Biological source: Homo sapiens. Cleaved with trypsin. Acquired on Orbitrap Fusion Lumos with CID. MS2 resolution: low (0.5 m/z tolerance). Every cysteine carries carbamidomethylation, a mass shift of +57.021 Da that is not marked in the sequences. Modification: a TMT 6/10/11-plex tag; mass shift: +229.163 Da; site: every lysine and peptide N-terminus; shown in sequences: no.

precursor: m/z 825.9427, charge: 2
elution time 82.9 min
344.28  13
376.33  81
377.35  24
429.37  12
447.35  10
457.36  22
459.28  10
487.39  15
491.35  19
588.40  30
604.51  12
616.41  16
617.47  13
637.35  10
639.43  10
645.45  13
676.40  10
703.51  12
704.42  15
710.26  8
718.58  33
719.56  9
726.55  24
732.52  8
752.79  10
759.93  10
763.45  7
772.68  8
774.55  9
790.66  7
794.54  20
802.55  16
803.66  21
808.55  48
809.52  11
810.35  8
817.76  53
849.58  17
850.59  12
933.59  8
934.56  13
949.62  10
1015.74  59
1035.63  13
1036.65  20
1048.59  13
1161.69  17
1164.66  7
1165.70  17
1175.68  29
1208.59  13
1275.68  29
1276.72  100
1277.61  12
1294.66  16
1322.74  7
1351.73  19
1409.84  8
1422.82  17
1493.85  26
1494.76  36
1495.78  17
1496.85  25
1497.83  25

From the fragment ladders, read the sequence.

The precursor sits at m/z 825.9427 with charge 2+, so the neutral mass is 1649.871 Da.

y ions in order from the C-terminus, measured from water plus a proton (19.018):
y1 376.33: +357.31 = K(+229.16)
y2 491.35: +115.02 = D
y3 604.51: +113.16 = L/I
y4 718.58: +114.07 = N
y5 849.58: +131.00 = M
y ion 1035.63: +186.05 = possibly W, or A + D, or E + G, or S + V (order not shown)
y ion 1164.66: +129.03 = E
From the final y ion to the full peptide (MH+): 486.22 = possibly A + W, or C(+57.02) + P, or E + Q, or R + T, after taking off the terminal +229.16 (order not shown)

b series from the N-terminal end, starting value H+ (1.007):
b ion 487.39: +486.38 = possibly A + W, or C(+57.02) + P, or E + Q, or R + T, after taking off the terminal +229.16 (order not shown)
b ion 616.41: +129.02 = E
b ion 703.51: +87.10 = S
b ion 802.55: +99.04 = V
b ion 933.59: +131.04 = M
b ion 1275.68: +342.09 = possibly R + W (order not shown)
From the end of the b ladder to the whole peptide (MH+, less water): 357.19 = K(+229.16)

Together the steps give (486.38 Da)ESVMNLDK, with each open stretch written as its mass. Each L may be isoleucine.

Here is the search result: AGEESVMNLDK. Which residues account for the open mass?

(tmt)-AGE weighs 486.264, for the gap of 486.38.
Its calculated mass is 1649.870 Da, and the precursor gives 1649.871.

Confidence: near certain, 99%
Labelled peaks:
y1: 376.33
y1 13C: 377.35
a3: 459.28
b3: 487.39
y2: 491.35
a4: 588.40
y3: 604.51
b4: 616.41
b5: 703.51
y4: 718.58
y4 13C: 719.56
b6: 802.55
y5: 849.58
b7: 933.59
y7: 1035.63
y8: 1164.66
b10: 1275.68
y9-NH3: 1276.72
y9-NH3 13C: 1277.61